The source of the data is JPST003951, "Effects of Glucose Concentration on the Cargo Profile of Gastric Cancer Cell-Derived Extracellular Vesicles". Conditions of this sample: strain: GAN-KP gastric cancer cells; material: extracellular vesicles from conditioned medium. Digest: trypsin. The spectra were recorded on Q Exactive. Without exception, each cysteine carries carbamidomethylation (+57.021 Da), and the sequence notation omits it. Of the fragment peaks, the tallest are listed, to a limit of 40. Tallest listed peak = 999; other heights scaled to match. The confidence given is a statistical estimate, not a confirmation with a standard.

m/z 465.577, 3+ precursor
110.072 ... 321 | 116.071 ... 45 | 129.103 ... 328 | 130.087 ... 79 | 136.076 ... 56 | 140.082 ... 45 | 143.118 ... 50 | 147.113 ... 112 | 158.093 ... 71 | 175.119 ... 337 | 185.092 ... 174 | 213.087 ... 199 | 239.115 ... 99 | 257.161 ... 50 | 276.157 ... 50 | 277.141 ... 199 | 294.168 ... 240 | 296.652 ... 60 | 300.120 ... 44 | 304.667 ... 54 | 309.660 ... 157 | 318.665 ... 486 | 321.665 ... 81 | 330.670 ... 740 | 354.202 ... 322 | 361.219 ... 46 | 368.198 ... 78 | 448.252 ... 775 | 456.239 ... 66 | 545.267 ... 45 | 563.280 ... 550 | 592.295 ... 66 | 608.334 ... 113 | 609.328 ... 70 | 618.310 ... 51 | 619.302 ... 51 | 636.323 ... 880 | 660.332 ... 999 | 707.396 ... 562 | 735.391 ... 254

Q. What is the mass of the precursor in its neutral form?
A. The neutral mass is 1393.709 Da, from (m/z − 1.00728) × 3.

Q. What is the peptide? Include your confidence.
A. HRPSTGVPDSSVR [high, 99%]

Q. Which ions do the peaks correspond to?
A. 110.072 [immonium H]; 158.093 [y1-NH3]; 175.119 [y1]; 185.092 [internal PS]; 213.087 [internal PD]; 257.161 [y2-NH3]; 276.157 [b2-H2O]; 277.141 [b2-NH3]; 294.168 [b2]; 300.120 [internal PDS]; 309.660 [b6-H2O(2+)]; 318.665 [b6(2+)]; 321.665 [y6-H2O(2+)]; 330.670 [y6(2+)]; 361.219 [y3]; 368.198 [b7(2+)]; 448.252 [y4]; 545.267 [y5-H2O]; 563.280 [y5]; 618.310 [b6-H2O]; 619.302 [b6-NH3]; 636.323 [b6]; 660.332 [y6]; 707.396 [a7]; 735.391 [b7]

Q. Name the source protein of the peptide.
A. 1-phosphatidylinositol 4,5-bisphosphate phosphodiesterase beta-3 (Plcb3, P51432), residues 471 to 483.